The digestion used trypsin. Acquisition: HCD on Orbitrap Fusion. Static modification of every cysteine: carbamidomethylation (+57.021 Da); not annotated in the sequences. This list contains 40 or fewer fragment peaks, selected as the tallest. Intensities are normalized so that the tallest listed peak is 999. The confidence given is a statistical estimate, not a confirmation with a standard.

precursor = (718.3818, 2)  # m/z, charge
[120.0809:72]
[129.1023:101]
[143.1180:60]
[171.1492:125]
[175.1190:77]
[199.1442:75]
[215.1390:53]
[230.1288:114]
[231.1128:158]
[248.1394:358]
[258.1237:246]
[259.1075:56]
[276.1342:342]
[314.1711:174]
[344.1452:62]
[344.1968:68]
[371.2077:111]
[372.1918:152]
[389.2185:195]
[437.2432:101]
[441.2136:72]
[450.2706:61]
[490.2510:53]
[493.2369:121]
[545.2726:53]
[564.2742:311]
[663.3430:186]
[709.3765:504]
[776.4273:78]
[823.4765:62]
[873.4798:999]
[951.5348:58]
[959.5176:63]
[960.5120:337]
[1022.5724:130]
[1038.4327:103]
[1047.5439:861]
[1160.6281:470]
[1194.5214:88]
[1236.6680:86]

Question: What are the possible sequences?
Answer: QFISSPLVASSGSR
How sure: very strong

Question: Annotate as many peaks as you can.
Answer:
imm(F)	120.0809
y1	175.1190
a2	248.1394
b2-H2O	258.1237
b2-NH3	259.1075
b2	276.1342
b3-H2O	371.2077
b3-NH3	372.1918
b3	389.2185
y9^2+	437.2432
y5	493.2369
b5-H2O	545.2726
y6	564.2742
y7	663.3430
p-H2O^2+	709.3765
y8	776.4273
y9	873.4798
y10	960.5120
y11	1047.5439
y12	1160.6281

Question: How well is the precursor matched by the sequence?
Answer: By calculation the m/z is 718.3806, which means an error of +1.6 ppm.

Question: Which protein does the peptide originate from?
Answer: Outer membrane porin (SMUL_2351, A0AA86DYS2, Sulfurospirillum multivorans), residues 131 to 144.

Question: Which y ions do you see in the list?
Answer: y1, y5, y6, y7, y8, y9, y10, y11 and y12.

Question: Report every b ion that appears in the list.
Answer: b2 and b3.